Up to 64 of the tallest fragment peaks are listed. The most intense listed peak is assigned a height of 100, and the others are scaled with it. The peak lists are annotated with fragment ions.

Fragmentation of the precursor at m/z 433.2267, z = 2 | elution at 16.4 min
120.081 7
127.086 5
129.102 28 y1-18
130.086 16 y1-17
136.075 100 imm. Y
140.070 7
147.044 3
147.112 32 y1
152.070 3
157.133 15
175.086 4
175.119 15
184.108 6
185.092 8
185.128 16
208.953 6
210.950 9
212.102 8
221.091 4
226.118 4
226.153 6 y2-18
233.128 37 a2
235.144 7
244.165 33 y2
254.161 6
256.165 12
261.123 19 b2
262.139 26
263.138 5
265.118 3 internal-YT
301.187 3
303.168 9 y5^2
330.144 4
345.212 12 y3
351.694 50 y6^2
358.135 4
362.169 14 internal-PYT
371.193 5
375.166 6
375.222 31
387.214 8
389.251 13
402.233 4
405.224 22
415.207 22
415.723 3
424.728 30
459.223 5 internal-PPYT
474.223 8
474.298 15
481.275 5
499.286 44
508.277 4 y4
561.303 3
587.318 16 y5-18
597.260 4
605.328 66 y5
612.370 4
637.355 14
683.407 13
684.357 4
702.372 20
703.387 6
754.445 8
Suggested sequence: YPPYTPK
Chance of being right: 0.99
Precursor mass error: +0.8 ppm
Share of listed intensity explained: 48%
Bonds covered: 6 of 6
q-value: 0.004
Neutral mass: 864.439 Da

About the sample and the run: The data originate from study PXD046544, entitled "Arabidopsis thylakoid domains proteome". The material is from Arabidopsis thaliana. Conditions of this sample: strain: Col-0; genotype: wild type; material: thylakoid stroma lamellae fraction. Protein cleavage by trypsin. MS instrument: Q Exactive | fragmentation: HCD.